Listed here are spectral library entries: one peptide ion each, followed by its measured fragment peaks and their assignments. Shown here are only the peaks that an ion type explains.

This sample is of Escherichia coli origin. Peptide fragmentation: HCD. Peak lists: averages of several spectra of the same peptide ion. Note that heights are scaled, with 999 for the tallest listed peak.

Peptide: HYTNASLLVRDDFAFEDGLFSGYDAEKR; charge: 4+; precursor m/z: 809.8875
	265.120/98 [internal-YT]
	273.137/295 [a2]
	277.120/82 [internal-FE]
	286.142/98 [internal-DGL]
	301.131/524 [b2]
	303.216/228 [y2]
	392.147/80 [internal-FED]
	419.710/117 [y7^2]
	463.227/200 [y8^2]
	503.296/274 [y4]
	536.760/237 [y9^2]
	618.324/223 [y5]
	693.350/144 [b12^2]
	766.883/207 [b13^2]
	781.392/208 [y6]
	787.385/85 [b7]
	802.401/632 [b14^2]
	838.411/570 [y7]
	875.937/258 [b15^2]
	925.443/999 [y8]
	940.457/141 [b16^2]
	997.974/114 [b17^2]
	998.477/164 [b17^2 isotope]
	1017.485/149 [b18-H2O^2]
	1026.483/746 [b18^2]
	1072.512/774 [y9]
	1083.025/236 [b19^2]
	1357.651/109 [y12]
Conf.: firm, 99%

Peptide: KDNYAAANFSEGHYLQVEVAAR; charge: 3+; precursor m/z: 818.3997
	175.119/770 [y1]
	226.119/203 [b2-H2O]
	244.129/229 [b2]
	246.156/282 [y2]
	341.145/196 [b3-NH3]
	416.261/234 [y4]
	545.307/297 [y5]
	644.375/363 [y6]
	663.310/172 [b6]
	703.311/457 [b13^2]
	772.434/650 [y7]
	784.842/213 [b14^2]
	812.730/376 [p-NH3^3]
	860.428/271 [y15^2]
	885.519/999 [y8]
	895.947/313 [y16^2]
	931.464/452 [y17^2]
	966.984/507 [y18^2]
	1048.580/953 [y9]
	1163.051/210 [y21^2]
	1242.657/267 [y11]
	1268.554/233 [b12]
	1458.723/172 [y13]
Conf.: firm, 99%